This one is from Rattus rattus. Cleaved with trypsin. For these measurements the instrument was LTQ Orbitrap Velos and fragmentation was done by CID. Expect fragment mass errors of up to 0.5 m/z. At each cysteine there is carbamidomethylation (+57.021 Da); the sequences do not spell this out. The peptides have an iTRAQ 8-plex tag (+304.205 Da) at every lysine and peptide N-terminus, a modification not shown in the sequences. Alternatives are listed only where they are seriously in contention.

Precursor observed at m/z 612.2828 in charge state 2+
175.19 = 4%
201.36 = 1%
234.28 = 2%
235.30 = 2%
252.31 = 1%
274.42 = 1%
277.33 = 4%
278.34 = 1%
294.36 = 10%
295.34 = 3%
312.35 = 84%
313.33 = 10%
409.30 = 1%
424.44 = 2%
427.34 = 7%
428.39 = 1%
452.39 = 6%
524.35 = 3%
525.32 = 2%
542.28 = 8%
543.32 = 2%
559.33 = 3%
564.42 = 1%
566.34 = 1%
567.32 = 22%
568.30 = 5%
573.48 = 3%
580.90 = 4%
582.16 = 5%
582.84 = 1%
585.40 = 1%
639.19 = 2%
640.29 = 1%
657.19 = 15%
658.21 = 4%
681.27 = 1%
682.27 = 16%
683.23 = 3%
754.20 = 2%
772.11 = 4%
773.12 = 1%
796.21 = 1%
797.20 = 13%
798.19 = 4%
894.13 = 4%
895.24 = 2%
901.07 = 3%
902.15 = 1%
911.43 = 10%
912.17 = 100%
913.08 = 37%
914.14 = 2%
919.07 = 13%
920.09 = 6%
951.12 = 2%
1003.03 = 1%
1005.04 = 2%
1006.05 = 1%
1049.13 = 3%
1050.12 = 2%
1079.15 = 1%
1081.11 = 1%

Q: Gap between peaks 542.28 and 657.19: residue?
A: The gap equals 114.91 and corresponds to aspartate (D), which has a residue mass of 115.03.

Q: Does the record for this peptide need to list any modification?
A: No, there is none to report.

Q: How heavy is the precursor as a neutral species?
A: Subtract 1.00728 from the m/z and multiply the result by 2: 1222.551 Da.

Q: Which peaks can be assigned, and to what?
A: 175.19 -> y1 | 294.36 -> y2-H2O | 312.35 -> y2 | 424.44 -> a1 | 427.34 -> y3 | 428.39 -> y3 isotope | 452.39 -> b1 | 524.35 -> y4-H2O | 542.28 -> y4 | 543.32 -> y4 isotope | 567.32 -> b2 | 568.30 -> b2 isotope | 639.19 -> y5-H2O | 657.19 -> y5 | 658.21 -> y5 isotope | 682.27 -> b3 | 683.23 -> b3 isotope | 772.11 -> y6 | 773.12 -> y6 isotope | 797.20 -> b4 | 798.19 -> b4 isotope | 912.17 -> b5 | 913.08 -> b5 isotope

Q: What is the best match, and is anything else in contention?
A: FDDDDHR
Posterior probability: 99%

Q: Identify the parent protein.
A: Lupus La protein homolog (Ssb, P38656, Rattus norvegicus), residues 379 to 385; it is shared, with other genes numbering 1.

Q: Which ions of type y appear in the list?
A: y1, y2, y3, y4, y5 and y6.

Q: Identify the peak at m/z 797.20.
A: What appears at m/z 797.20 is b4, namely the first 4 residues (FDDD), charge 1+.